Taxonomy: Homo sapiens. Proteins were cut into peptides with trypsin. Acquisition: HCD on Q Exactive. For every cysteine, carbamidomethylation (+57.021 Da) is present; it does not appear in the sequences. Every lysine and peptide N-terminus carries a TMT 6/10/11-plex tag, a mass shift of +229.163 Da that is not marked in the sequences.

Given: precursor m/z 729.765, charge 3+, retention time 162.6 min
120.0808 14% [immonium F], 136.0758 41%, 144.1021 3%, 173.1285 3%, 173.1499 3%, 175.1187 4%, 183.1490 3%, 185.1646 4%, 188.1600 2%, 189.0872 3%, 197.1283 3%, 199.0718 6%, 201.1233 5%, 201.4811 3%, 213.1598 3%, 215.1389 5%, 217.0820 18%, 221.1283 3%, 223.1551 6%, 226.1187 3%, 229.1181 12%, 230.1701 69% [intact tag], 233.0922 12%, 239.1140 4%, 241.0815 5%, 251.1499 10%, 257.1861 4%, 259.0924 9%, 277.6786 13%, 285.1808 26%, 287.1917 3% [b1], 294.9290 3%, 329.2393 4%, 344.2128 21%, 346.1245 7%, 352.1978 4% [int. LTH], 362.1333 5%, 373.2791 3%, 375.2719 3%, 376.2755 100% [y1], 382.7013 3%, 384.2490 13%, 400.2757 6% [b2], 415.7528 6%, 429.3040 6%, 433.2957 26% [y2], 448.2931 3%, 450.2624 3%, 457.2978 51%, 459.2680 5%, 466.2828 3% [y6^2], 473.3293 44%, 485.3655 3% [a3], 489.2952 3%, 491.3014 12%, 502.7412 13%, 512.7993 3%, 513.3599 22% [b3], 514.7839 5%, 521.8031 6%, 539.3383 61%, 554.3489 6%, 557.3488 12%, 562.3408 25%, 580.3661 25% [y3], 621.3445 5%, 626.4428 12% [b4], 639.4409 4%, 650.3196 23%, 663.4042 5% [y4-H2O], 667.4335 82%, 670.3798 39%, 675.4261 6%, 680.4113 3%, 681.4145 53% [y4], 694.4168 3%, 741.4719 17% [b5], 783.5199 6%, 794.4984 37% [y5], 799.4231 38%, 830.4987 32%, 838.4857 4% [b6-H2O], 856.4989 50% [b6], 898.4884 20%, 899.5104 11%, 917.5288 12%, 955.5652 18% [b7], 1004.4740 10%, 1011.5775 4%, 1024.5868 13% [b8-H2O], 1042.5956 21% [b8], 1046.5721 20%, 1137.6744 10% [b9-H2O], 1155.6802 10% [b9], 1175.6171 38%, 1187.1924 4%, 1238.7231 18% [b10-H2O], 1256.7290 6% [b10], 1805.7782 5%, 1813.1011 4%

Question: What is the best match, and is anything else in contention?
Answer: GLILDDVSLTHLTFGK
Confidence: secure, 99%